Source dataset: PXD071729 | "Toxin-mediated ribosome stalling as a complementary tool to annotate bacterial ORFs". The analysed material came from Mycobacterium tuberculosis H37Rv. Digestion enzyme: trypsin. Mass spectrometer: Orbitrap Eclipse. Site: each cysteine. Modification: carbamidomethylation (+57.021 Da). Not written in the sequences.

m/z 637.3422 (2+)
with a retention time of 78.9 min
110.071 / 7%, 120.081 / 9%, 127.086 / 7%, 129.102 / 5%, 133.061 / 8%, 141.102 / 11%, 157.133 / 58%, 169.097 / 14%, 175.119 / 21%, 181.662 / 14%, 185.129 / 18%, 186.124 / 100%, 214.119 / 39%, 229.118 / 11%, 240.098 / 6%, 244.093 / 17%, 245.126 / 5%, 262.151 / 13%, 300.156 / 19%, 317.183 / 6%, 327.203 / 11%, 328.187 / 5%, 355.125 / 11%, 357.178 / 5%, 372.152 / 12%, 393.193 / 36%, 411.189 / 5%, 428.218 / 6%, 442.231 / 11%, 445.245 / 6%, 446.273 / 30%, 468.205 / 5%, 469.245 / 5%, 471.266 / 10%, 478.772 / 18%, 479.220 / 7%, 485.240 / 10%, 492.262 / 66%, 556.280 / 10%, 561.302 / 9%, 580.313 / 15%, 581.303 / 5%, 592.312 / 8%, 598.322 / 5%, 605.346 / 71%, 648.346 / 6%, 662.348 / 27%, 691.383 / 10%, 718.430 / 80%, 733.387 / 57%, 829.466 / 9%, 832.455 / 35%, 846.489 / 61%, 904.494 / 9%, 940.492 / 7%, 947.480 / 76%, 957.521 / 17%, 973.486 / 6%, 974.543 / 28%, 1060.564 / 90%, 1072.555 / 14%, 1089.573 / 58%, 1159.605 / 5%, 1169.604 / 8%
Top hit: NVLDVATDASLR
Match probability: 98%
Precursor mass error: +1.9 ppm
Explained intensity: 37%
Bond coverage: 8 of 11
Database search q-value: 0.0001
Source protein: Possible oxidoreductase (Rv0139, P96816)
Position in protein: 101-112
Species: Mycobacterium tuberculosis
Observed mass: 1272.670 Da
Residues the ladder does not order: N1-V2, A9-L11
Annotation: 175.12 is y1, 186.12 is a2, 214.12 is b2, 327.20 is b3, 328.19 is int. VLD, 442.23 is b4, 446.27 is y4, 561.30 is y5, 662.35 is y6, 733.39 is y7, 832.46 is y8, 947.48 is y9, 1060.56 is y10
Apparently also in the isolation window: ALDQQLIVMSR [z=2] - 185.13 is b2, 262.15 is y2, 300.16 is b3, 393.19 is y3, 428.22 is b4, 492.26 is y4, 605.35 is y5, 718.43 is y6, 846.49 is y7, 974.54 is y8, 1089.57 is y9